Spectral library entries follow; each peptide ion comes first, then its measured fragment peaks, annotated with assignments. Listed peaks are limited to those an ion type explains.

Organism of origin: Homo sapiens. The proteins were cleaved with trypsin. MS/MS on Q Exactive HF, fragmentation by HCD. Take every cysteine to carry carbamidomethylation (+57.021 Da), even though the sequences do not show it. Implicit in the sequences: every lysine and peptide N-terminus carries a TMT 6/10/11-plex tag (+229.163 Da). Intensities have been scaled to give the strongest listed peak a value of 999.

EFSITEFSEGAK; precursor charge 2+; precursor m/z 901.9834
120.0810 : 88 (imm(F))
230.1702 : 999 (tag ion)
231.0976 : 45 (int(TE))
235.1074 : 30 (int(FS))
331.2175 : 323 (a1)
359.2124 : 632 (b1)
376.2755 : 382 (y1)
447.3125 : 121 (y2)
478.2863 : 177 (a2)
504.3341 : 407 (y3)
506.2812 : 337 (b2)
565.3183 : 178 (a3)
575.3027 : 142 (b3-H2O)
593.3132 : 704 (b3)
615.3665 : 35 (y4-H2O)
633.3764 : 128 (y4)
678.4018 : 179 (a4)
688.3870 : 72 (b4-H2O)
702.3991 : 28 (y5-H2O)
706.3970 : 245 (b4)
720.4087 : 196 (y5)
779.4493 : 29 (a5)
789.4347 : 83 (b5-H2O)
807.4446 : 189 (b5)
867.4769 : 199 (y6)
908.4927 : 73 (a6)
918.4765 : 94 (b6-H2O)
936.4872 : 294 (b6)
978.5091 : 36 (y7-H2O)
996.5194 : 101 (y7)
1055.5614 : 48 (a7)
1079.5564 : 29 (y8-H2O)
1083.5555 : 116 (b7)
1097.5669 : 178 (y8)
1152.5745 : 36 (b8-H2O)
1170.5872 : 64 (b8)
1210.6533 : 46 (y9)
1297.6836 : 62 (y10)
1299.6316 : 42 (b9)
1356.6512 : 39 (b10)
1427.6890 : 29 (b11)
1444.7548 : 58 (y11)
Confidence: near certain, 99%

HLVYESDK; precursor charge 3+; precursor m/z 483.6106
110.0716 : 15 (imm(H))
136.0757 : 896 (imm(Y))
184.1181 : 46 (b1 2+)
230.1702 : 561 (tag ion)
240.6599 : 58 (b2 2+)
265.1182 : 117 (int(YE-CO))
290.1938 : 22 (b3 2+)
293.1125 : 37 (int(YE))
339.2339 : 150 (a1)
359.2487 : 15 (y1-NH3)
367.2288 : 999 (b1)
376.2755 : 451 (y1)
452.3179 : 97 (a2)
480.3130 : 757 (b2)
491.3026 : 161 (y2)
551.3870 : 56 (a3)
578.3348 : 360 (y3)
579.3816 : 303 (b3)
689.3672 : 77 (y4-H2O)
707.3777 : 134 (y4)
714.4487 : 14 (a4)
742.4457 : 19 (b4)
870.4395 : 49 (y5)
Confidence: near certain, 99%

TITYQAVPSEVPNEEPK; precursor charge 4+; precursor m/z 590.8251
136.0757 : 630 (imm(Y))
157.0971 : 77 (int(PS-CO))
167.0815 : 198 (int(PS-H2O))
184.1081 : 30 (int(PN-CO))
185.0920 : 136 (int(PS))
212.1029 : 156 (int(PN))
217.0819 : 40 (int(SE))
230.1702 : 258 (tag ion)
237.1677 : 125 (y2 2+)
244.0928 : 35 (int(NE))
292.1289 : 77 (int(YQ))
296.1239 : 301 (int(PSE-H2O))
314.1344 : 336 (int(PSE))
316.1501 : 53 (int(SEV))
331.2172 : 129 (b1)
341.1454 : 129 (int(PNE))
376.2755 : 278 (y1)
413.2029 : 122 (int(VPSE))
416.3066 : 34 (a2)
444.3016 : 186 (b2)
470.1882 : 63 (int(PNEE))
473.3282 : 999 (y2)
527.3389 : 263 (b3-H2O)
545.3495 : 569 (b3)
584.3605 : 75 (y3-H2O)
602.3709 : 65 (y3)
680.4177 : 64 (a4)
690.4020 : 79 (b4-H2O)
708.4124 : 307 (b4)
731.4136 : 60 (y4)
808.4761 : 72 (a5)
836.4711 : 360 (b5)
845.4563 : 39 (y5)
879.5132 : 39 (a6)
907.5085 : 310 (b6)
942.5092 : 233 (y6)
1006.5768 : 73 (b7)
Confidence: near certain, 99%